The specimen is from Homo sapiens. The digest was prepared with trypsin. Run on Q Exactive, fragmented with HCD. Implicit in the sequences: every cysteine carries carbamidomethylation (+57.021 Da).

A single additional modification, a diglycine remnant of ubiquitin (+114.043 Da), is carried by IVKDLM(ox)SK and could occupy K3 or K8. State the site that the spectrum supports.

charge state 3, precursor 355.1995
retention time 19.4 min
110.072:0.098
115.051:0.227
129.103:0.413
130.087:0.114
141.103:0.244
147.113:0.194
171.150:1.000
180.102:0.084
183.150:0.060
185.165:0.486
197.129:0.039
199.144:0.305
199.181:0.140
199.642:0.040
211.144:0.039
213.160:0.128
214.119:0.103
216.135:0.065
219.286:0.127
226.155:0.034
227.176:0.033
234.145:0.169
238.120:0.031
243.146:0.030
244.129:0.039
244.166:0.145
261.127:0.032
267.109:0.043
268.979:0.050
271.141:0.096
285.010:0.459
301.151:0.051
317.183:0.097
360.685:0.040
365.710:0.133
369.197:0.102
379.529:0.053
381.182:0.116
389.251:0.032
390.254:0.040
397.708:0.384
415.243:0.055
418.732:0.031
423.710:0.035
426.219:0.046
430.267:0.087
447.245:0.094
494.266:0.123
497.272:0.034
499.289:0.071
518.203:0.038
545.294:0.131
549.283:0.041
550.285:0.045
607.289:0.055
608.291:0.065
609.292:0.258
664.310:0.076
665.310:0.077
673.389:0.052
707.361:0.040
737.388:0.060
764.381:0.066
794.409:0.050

With the modification on K3 there is a fit to y1 at 147.113, y2 at 234.145 and y5 at 609.292; with it on K8 there is not. With the modification at K3, the peptide reads IVK(gg)DLM(ox)SK.

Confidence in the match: confident
Peak assignments: a2 (185.165) | y1-H2O (129.103) | y5 (609.292) | y1 (147.113) | y2 (234.145) | y5-CH4SO (545.294) | b2 (213.160) | y4 (494.266) | y3 (381.182) | y1-NH3 (130.087) | y3-CH4SO (317.183) | y4-CH4SO (430.267) | y2-H2O (216.135) | y6++ (426.219)